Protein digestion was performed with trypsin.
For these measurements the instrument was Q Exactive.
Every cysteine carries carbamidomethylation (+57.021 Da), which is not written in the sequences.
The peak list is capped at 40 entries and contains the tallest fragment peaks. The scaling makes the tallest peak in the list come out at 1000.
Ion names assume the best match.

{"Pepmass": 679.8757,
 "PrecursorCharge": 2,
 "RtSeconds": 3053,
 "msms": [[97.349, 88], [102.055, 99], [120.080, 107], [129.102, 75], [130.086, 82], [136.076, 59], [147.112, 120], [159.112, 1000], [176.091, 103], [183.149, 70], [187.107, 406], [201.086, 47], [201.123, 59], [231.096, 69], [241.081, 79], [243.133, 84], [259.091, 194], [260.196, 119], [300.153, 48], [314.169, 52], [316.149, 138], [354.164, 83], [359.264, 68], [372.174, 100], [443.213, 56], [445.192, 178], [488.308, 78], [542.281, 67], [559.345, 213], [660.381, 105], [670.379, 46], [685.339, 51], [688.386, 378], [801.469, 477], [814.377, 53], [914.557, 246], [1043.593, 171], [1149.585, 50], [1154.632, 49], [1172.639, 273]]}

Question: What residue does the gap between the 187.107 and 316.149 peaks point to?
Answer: Between the peaks lies a gap of 129.042, matching glutamate (E), for which the residue mass is 129.043.

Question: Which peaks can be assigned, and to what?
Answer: 147.112: y1 +K; 260.196: y2 +L; 359.264: y3 +V; 488.308: y4 +E; 559.345: y5 +A; 688.386: y6 +E; 801.469: y7 +L; 914.557: y8 +L; 1043.593: y9 +E; 1172.639: y10 +E; 187.107: b2 +SV; 316.149: b3 +E; 445.192: b4 +E; 129.102: y1-H2O; 130.086: y1-NH3; 670.379: y6-H2O; 1154.632: y10-H2O; 159.112: a2; 201.086: internal EA; 231.096: internal EE-CO; 241.081: internal EE-H2O; 243.133: internal EL; 259.091: internal EE; 300.153: internal AEV; 314.169: internal LEA; 354.164: internal EEL-H2O; 372.174: internal EEL; 443.213: internal LEAE; 102.055: imm. E

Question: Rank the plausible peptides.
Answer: SVEELLEAEVLK 0.99

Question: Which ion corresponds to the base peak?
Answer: m/z 159.112 is assigned as a2, that is, the first 2 residues (SV), charge 1+, minus CO.